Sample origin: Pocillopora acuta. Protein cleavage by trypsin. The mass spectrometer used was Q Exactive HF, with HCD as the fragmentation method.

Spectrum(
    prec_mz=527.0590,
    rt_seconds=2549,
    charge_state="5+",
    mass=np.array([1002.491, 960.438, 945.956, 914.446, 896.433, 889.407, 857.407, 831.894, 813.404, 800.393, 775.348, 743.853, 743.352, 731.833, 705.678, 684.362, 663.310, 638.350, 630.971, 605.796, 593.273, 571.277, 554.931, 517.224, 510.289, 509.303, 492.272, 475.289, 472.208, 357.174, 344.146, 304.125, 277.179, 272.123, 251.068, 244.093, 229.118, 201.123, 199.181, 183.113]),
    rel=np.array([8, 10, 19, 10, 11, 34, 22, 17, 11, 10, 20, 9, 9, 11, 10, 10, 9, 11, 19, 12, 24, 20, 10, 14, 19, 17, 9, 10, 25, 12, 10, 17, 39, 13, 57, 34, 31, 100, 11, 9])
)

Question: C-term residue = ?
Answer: Arginine, i.e. R.

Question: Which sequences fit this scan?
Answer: GVDLDQLLDLSHDHLM[Oxidation]ELVHC[Carbamidomethyl]R [high]

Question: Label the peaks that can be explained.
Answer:
m/z 272.123: b_3
m/z 344.146: internal DLD
m/z 357.174: internal LDQ
m/z 472.208: y_3
m/z 554.931: y_13+++
m/z 571.277: y_4
m/z 593.273: y_14+++
m/z 605.796: y_9++
m/z 630.971: y_15+++
m/z 663.310: y_10++
m/z 684.362: y_5
m/z 731.833: y_11++
m/z 743.352: y_12-CH4SO++
m/z 743.853: y_12-CH4SO++ isotope
m/z 775.348: y_12++
m/z 813.404: y_6
m/z 831.894: y_13++
m/z 857.407: y_14-CH4SO++
m/z 889.407: y_14++
m/z 896.433: y_7-CH4SO
m/z 945.956: y_15++
m/z 960.438: y_7
m/z 1002.491: y_16++

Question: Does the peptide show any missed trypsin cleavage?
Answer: No missed sites.